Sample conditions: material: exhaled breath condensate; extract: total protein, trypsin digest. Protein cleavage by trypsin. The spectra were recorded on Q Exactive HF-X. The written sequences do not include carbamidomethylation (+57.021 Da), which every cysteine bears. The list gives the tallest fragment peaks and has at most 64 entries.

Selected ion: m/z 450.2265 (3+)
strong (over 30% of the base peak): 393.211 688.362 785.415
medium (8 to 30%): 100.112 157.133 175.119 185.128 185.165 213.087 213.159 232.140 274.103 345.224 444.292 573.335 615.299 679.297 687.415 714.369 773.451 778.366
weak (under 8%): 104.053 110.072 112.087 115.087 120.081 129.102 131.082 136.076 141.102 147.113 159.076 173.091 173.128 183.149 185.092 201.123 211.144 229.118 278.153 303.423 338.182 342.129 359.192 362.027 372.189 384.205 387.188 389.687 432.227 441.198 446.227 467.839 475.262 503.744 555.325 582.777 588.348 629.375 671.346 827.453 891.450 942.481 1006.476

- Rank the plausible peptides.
  ALSADIVGM(ox)HYR
Posterior probability: 0.99
Could also be: none found

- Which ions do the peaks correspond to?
  m/z 175.12: y1
m/z 338.18: y2
m/z 679.30: y5
m/z 778.37: y6
m/z 389.69: y6²⁺
m/z 891.45: y7
m/z 446.23: y7²⁺
m/z 1006.48: y8
m/z 503.74: y8²⁺
m/z 582.78: y10²⁺
m/z 185.13: b2
m/z 615.30: y5-CH4SO
m/z 714.37: y6-CH4SO
m/z 827.45: y7-CH4SO
m/z 942.48: y8-CH4SO
m/z 157.13: a2
m/z 104.05: immonium M
m/z 110.07: immonium H
m/z 112.09: immonium R-NH3
m/z 136.08: immonium Y
Apparently also in the isolation window: IPDEVLGR (2+, m/z 449.75): b2 211.14, y2 232.14, y3 345.22, y4 444.29, y5 573.34, y6 688.36, y7 785.42